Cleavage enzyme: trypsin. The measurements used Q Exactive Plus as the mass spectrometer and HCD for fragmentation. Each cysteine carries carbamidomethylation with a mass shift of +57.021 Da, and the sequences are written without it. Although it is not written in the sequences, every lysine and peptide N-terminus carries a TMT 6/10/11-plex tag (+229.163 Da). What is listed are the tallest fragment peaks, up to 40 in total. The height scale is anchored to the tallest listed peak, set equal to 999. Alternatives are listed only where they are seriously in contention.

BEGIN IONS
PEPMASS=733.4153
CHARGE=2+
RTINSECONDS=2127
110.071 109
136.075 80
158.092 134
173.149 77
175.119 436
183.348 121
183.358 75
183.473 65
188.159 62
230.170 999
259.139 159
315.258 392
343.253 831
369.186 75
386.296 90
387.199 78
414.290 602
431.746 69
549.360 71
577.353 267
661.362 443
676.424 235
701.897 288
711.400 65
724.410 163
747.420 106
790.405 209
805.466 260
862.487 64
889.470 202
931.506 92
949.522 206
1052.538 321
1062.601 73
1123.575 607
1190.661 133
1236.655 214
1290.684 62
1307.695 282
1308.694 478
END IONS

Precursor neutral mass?
1464.816 Da, from (m/z − 1.00728) × 2.

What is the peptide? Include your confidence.
LAYVEGSLQTR
Estimated probability: 0.99

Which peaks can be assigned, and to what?
136.075 [immonium Y] | 158.092 [y1-17] | 175.119 [y1] | 230.170 [intact tag] | 259.139 [y2-17] | 315.258 [a1] | 343.253 [b1] | 386.296 [a2] | 387.199 [y3-17] | 414.290 [b2] | 549.360 [a3] | 577.353 [b3] | 661.362 [y6] | 676.424 [b4] | 724.410 [parent-18^2] | 790.405 [y7] | 805.466 [b5] | 862.487 [b6] | 889.470 [y8] | 931.506 [b7-18] | 949.522 [b7] | 1052.538 [y9] | 1062.601 [b8] | 1123.575 [y10] | 1190.661 [b9]

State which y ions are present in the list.
y1, y6, y7, y8, y9 and y10.